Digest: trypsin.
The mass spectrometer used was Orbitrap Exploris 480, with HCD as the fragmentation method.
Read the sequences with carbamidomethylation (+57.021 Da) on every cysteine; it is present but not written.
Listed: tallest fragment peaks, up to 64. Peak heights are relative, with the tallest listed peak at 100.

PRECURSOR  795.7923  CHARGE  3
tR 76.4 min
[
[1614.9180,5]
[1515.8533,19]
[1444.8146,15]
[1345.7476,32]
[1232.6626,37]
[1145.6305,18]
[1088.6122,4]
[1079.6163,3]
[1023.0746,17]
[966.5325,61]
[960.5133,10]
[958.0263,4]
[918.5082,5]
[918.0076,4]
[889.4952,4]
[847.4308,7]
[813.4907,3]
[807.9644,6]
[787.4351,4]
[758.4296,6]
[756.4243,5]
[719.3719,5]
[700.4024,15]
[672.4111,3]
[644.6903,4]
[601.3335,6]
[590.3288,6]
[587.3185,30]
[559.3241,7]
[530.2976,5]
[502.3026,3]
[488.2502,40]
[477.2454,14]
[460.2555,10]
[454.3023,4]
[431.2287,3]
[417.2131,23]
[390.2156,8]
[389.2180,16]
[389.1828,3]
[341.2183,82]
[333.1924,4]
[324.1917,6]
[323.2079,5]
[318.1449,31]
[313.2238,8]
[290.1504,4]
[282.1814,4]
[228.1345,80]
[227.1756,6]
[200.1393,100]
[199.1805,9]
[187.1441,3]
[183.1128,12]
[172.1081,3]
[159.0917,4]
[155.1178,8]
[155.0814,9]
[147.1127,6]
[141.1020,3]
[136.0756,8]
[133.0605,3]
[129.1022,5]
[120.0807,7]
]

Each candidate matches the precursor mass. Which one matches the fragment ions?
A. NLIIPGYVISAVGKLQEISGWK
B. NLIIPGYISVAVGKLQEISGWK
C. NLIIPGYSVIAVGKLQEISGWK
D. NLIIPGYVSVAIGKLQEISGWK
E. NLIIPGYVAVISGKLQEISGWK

Candidate E: NLIIPGYVAVISGKLQEISGWK. Matched b and y ions per candidate: 22 for A, 20 for B, 20 for C, 22 for D and 25 for E.

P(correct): 99%
Annotation:
m/z 147.1127: y1
m/z 333.1924: y2
m/z 390.2156: y3
m/z 477.2454: y4
m/z 590.3288: y5
m/z 719.3719: y6
m/z 847.4308: y7
m/z 960.5133: y8
m/z 1088.6122: y9
m/z 1145.6305: y10
m/z 1232.6626: y11
m/z 1345.7476: y12
m/z 1444.8146: y13
m/z 1515.8533: y14
m/z 758.4296: y14²⁺
m/z 1614.9180: y15
m/z 807.9644: y15²⁺
m/z 889.4952: y16²⁺
m/z 918.0076: y17²⁺
m/z 966.5325: y18²⁺
m/z 1023.0746: y19²⁺
m/z 1079.6163: y20²⁺
m/z 228.1345: b2
m/z 341.2183: b3
m/z 454.3023: b4
m/z 129.1022: y1-H2O
m/z 958.0263: y18-NH3²⁺
m/z 323.2079: b3-H2O
m/z 324.1917: b3-NH3
m/z 200.1393: a2
m/z 313.2238: a3
m/z 155.0814: int. PG
m/z 199.1805: int. LI-CO
m/z 227.1756: int. LI
m/z 318.1449: int. PGY
m/z 417.2131: int. PGYV
m/z 431.2287: int. IPGY
m/z 488.2502: int. PGYVA
m/z 587.3185: int. PGYVAV
m/z 136.0756: Imm-Y
m/z 159.0917: Imm-W
m/z 918.5082: y17²⁺ iso1